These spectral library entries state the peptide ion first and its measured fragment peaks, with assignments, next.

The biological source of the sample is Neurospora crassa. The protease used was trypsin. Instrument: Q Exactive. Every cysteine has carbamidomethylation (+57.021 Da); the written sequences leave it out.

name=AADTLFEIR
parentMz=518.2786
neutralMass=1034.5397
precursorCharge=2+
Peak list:
120.081 (Intensität 100) (Imm-F), 233.165 (Intensität 62) (int(LF-CO)), 564.317 (Intensität 31) (y(4))
115.087 (Intensität 29) (a(2)), 288.203 (Intensität 26) (y(2)), 175.120 (Intensität 24) (y(1))
143.082 (Intensität 24) (b(2)), 573.343 (Intensität 19), 261.160 (Intensität 18) (int(LF))
136.076 (Intensität 18), 893.473 (Intensität 18) (y(7)), 572.345 (Intensität 16)
677.400 (Intensität 16) (y(5)), 778.446 (Intensität 15) (y(6)), 129.103 (Intensität 15)
110.072 (Intensität 15), 362.204 (Intensität 14), 183.150 (Intensität 11)
325.188 (Intensität 11), 211.145 (Intensität 10), 660.380 (Intensität 10) (y(5)-NH3)
773.460 (Intensität 10), 159.092 (Intensität 9), 187.145 (Intensität 9) (int(TL-CO))
215.139 (Intensität 7) (int(TL)), 217.082 (Intensität 7) (int(DT)), 147.113 (Intensität 7)
245.165 (Intensität 6), 197.129 (Intensität 6) (int(TL-H2O)), 280.166 (Intensität 6)
875.453 (Intensität 6) (y(7)-H2O), 659.373 (Intensität 6), 345.178 (Intensität 6)
417.247 (Intensität 6) (y(3)), 271.178 (Intensität 5) (y(2)-NH3), 258.109 (Intensität 5) (b(3))
341.146 (Intensität 5) (b(4)-H2O), 255.152 (Intensität 5), 173.129 (Intensität 5)
249.161 (Intensität 3), 158.093 (Intensität 3) (y(1)-NH3), 201.123 (Intensität 3)
216.099 (Intensität 3), 476.290 (Intensität 3), 159.078 (Intensität 3)
725.396 (Intensität 3), 131.082 (Intensität 3), 705.385 (Intensität 3)
189.088 (Intensität 3) (int(DT-CO)), 554.328 (Intensität 3), 312.160 (Intensität 3)
412.219 (Intensität 3), 199.181 (Intensität 3), 248.161 (Intensität 3)
475.287 (Intensität 3), 143.118 (Intensität 3), 157.097 (Intensität 3)
191.118 (Intensität 3), 229.155 (Intensität 3), 359.156 (Intensität 2) (b(4))
112.087 (Intensität 2) (Imm-R-NH3), 772.459 (Intensität 2), 171.113 (Intensität 2)
277.119 (Intensität 2) (int(FE))
//
How sure: almost certain, 99%

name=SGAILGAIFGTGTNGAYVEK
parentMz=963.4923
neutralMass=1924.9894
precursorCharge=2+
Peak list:
216.099 (Intensität 100) (b(3)), 854.512 (Intensität 78), 242.151 (Intensität 69) (int(GAI))
301.188 (Intensität 68) (a(4)), 329.183 (Intensität 67) (b(4)), 457.242 (Intensität 46)
157.134 (Intensität 46), 1307.806 (Intensität 41), 199.181 (Intensität 40)
570.327 (Intensität 40) (b(7)), 538.289 (Intensität 39) (y(4)), 175.120 (Intensität 39)
1096.528 (Intensität 38) (y(11)), 227.176 (Intensität 34), 552.317 (Intensität 33) (b(7)-H2O)
1243.600 (Intensität 33) (y(12)), 129.103 (Intensität 31) (y(1)-H2O), 185.129 (Intensität 31)
439.232 (Intensität 30), 967.597 (Intensität 27), 341.219 (Intensität 26)
284.161 (Intensität 26), 136.076 (Intensität 25) (Imm-Y), 258.146 (Intensität 24) (y(2)-H2O)
938.457 (Intensität 22) (y(9)), 311.173 (Intensität 21) (b(4)-H2O), 481.278 (Intensität 21) (b(6)-H2O)
1124.575 (Intensität 21), 313.224 (Intensität 21), 1578.873 (Intensität 20)
1156.617 (Intensität 20), 542.333 (Intensität 20) (a(7)), 666.347 (Intensität 19) (y(6))
276.158 (Intensität 19) (y(2)), 339.203 (Intensität 19), 1123.691 (Intensität 18)
145.061 (Intensität 18) (b(2)), 368.193 (Intensität 17), 375.225 (Intensität 17) (y(3))
397.245 (Intensität 17), 386.205 (Intensität 17), 171.077 (Intensität 17)
277.156 (Intensität 17), 429.247 (Intensität 16), 147.113 (Intensität 16) (y(1))
355.235 (Intensität 16) (int(GAIL)), 120.081 (Intensität 16) (Imm-F), 327.240 (Intensität 15)
996.521 (Intensität 15), 442.271 (Intensität 14) (b(5)), 525.305 (Intensität 14)
270.182 (Intensität 14), 1239.622 (Intensität 13), 171.113 (Intensität 13)
414.273 (Intensität 13) (a(5)), 240.135 (Intensität 13), 344.161 (Intensität 13)
1039.502 (Intensität 13) (y(10)), 244.093 (Intensität 12), 780.390 (Intensität 12) (y(7))
1240.608 (Intensität 12), 226.120 (Intensität 11), 454.262 (Intensität 11)
412.219 (Intensität 11)
//
How sure: highly likely, 90%

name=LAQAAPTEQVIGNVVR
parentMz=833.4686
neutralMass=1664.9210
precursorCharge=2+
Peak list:
1211.677 (Intensität 100) (y(11)), 101.072 (Intensität 28) (Imm-Q), 200.103 (Intensität 26) (int(AQ))
271.140 (Intensität 26) (int(AQA)), 313.188 (Intensität 21) (b(3)), 175.120 (Intensität 20) (y(1))
384.224 (Intensität 17) (b(4)), 339.204 (Intensität 15), 327.203 (Intensität 14)
256.166 (Intensität 13), 544.325 (Intensität 13) (y(5)), 129.103 (Intensität 12)
185.129 (Intensität 12) (b(2)), 657.407 (Intensität 12) (y(6)), 1282.718 (Intensität 11) (y(12))
884.541 (Intensität 11) (y(8)), 342.178 (Intensität 9) (int(AQAA)), 456.216 (Intensität 9)
211.145 (Intensität 8), 136.076 (Intensität 8), 120.082 (Intensität 8)
157.134 (Intensität 8) (a(2)), 1114.607 (Intensität 7) (y(10)), 299.135 (Intensität 7)
367.197 (Intensität 7) (b(4)-NH3), 110.072 (Intensität 7), 1353.723 (Intensität 7)
756.471 (Intensität 7) (y(7)), 289.097 (Intensität 7), 226.120 (Intensität 7)
410.240 (Intensität 6), 244.166 (Intensität 6), 446.239 (Intensität 6)
1283.703 (Intensität 5), 1194.644 (Intensität 5) (y(11)-NH3), 169.098 (Intensität 5) (int(AP))
299.172 (Intensität 5), 133.044 (Intensität 3), 325.152 (Intensität 3)
178.065 (Intensität 3), 427.266 (Intensität 3) (a(5)), 606.339 (Intensität 3) (y(11)²⁺)
183.150 (Intensität 3), 201.124 (Intensität 3), 1354.750 (Intensität 3)
147.113 (Intensität 3), 254.114 (Intensität 3), 375.203 (Intensität 3)
771.372 (Intensität 3), 1013.559 (Intensität 3) (y(9)), 555.276 (Intensität 3) (int(PTEQV))
344.230 (Intensität 3), 455.262 (Intensität 3) (b(5)), 322.188 (Intensität 3)
171.112 (Intensität 3) (int(IG)), 1284.686 (Intensität 3), 227.067 (Intensität 2)
668.367 (Intensität 2) (y(13)-H2O²⁺), 274.189 (Intensität 2) (y(2)), 253.130 (Intensität 2)
199.109 (Intensität 2) (int(PT)), 158.093 (Intensität 2) (y(1)-NH3), 261.159 (Intensität 2)
356.230 (Intensität 2) (y(3)-NH3)
//
How sure: almost certain, 99%

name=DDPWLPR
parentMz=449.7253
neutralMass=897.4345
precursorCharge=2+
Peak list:
175.120 (Intensität 100) (y(1)), 571.337 (Intensität 99) (y(4)), 136.076 (Intensität 85)
110.072 (Intensität 70), 129.103 (Intensität 67), 120.081 (Intensität 54)
385.257 (Intensität 51) (y(3)), 258.182 (Intensität 49), 272.173 (Intensität 47) (y(2))
157.134 (Intensität 39), 185.056 (Intensität 36), 284.140 (Intensität 34)
668.390 (Intensität 33) (y(5)), 199.181 (Intensität 29), 255.146 (Intensität 28) (y(2)-NH3)
183.150 (Intensität 27), 256.145 (Intensität 26), 158.093 (Intensität 25) (y(1)-NH3)
678.360 (Intensität 25), 157.098 (Intensität 22), 334.699 (Intensität 21) (y(5)²⁺)
159.092 (Intensität 21) (Imm-W), 125.072 (Intensität 20), 235.121 (Intensität 20)
161.129 (Intensität 18), 203.067 (Intensität 18) (a(2)), 322.189 (Intensität 18)
112.113 (Intensität 17), 249.161 (Intensität 16), 205.101 (Intensität 15)
408.213 (Intensität 15), 116.071 (Intensität 14), 147.113 (Intensität 13)
815.421 (Intensität 13), 657.435 (Intensität 12), 514.296 (Intensität 12)
227.176 (Intensität 12), 112.088 (Intensität 12) (Imm-R-NH3), 144.102 (Intensität 12)
288.204 (Intensität 11), 197.130 (Intensität 11), 549.318 (Intensität 10)
225.197 (Intensität 10), 187.144 (Intensität 10), 130.066 (Intensität 10)
115.087 (Intensität 9), 433.221 (Intensität 9), 185.129 (Intensität 9)
102.056 (Intensität 9), 101.072 (Intensität 9), 211.144 (Intensität 9)
254.150 (Intensität 8), 928.511 (Intensität 8), 260.197 (Intensität 8)
684.410 (Intensität 8), 155.082 (Intensität 8), 130.087 (Intensität 8)
201.124 (Intensität 8), 673.379 (Intensität 8), 232.166 (Intensität 8)
184.074 (Intensität 8), 267.109 (Intensität 8), 173.129 (Intensität 8)
185.166 (Intensität 7)
//
How sure: almost certain, 99%